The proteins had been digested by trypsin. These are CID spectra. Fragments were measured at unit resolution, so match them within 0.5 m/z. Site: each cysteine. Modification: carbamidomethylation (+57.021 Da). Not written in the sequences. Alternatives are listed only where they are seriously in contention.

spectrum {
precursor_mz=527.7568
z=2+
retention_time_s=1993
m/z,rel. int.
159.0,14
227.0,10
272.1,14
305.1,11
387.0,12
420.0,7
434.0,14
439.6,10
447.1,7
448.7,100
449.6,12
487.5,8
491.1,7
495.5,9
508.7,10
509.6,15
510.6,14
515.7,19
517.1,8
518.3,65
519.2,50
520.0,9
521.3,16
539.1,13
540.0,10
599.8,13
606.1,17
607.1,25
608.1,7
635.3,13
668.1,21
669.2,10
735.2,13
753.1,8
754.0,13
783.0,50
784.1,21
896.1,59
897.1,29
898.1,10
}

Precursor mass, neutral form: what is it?
Neutral mass: 1053.499 Da; formula: (m/z − 1.00728) × 2.

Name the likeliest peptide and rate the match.
SALDESFSAK
Assignment confidence: 99%

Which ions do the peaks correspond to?
448.7 y8(2+) | 518.3 prec-H2O(2+) | 896.1 y8 | 783.0 y7 | 897.1 y8 M+1 | 784.1 y7 M+1 | 668.1 y6 | 272.1 b3 | 159.0 b2 | 434.0 y4-H2O | 539.1 y5 | 387.0 b4 | 305.1 y3 | 669.2 y6 M+1

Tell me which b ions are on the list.
b2, b3 and b4.

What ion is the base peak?
The ion at m/z 448.7 is y8(2+), corresponding to the last 8 residues (LDESFSAK), charge 2+.